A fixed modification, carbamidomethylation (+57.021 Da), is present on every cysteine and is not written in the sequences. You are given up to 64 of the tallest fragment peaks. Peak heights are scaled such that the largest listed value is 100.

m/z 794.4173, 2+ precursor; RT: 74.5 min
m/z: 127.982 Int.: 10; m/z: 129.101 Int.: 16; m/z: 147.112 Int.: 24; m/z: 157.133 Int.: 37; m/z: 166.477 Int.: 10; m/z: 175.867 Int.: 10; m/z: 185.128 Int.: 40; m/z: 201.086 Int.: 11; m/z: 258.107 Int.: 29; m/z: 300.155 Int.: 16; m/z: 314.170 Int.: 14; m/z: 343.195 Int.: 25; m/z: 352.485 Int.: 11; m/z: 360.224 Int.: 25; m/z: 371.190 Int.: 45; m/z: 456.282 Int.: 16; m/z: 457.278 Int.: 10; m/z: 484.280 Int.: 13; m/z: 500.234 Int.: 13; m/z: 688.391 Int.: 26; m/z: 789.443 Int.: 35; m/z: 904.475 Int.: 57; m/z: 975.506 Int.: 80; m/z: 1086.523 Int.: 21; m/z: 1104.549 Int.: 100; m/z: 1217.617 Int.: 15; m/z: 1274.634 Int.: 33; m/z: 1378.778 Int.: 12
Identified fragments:
- y1 +K, 147.112
- y3 +NV, 360.224
- y6 +SQI, 688.391
- y7 +T, 789.443
- y8 +D, 904.475
- y9 +A, 975.506
- y10 +E, 1104.549
- y11 +L, 1217.617
- y12 +G, 1274.634
- b2 +IA, 185.128
- b3 +E, 314.170
- b4 +G, 371.190
- b5 +L, 484.280
- y1-18, 129.101
- y3-17, 343.195
- y4-17, 456.282
- y10-18, 1086.523
- a2, 157.133
- internal-AE, 201.086
- internal-AEG, 258.107
- internal-EGL, 300.155
Best candidate: IAEGLEADTSQINVK
Match confidence: 99%
Molecular formula: C67H114N18O26; Calculated mass: 1586.8152 Da; Mass error: +3.1 ppm; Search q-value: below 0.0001

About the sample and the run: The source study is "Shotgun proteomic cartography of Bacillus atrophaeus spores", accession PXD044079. Origin (species): Bacillus atrophaeus ATCC 9372. Experimental condition: strain: ATCC 9372; material: spores; extract: SDS-PAGE single band, trypsin digest. Enzyme used for proteolysis: trypsin. Instrument: Q Exactive HF.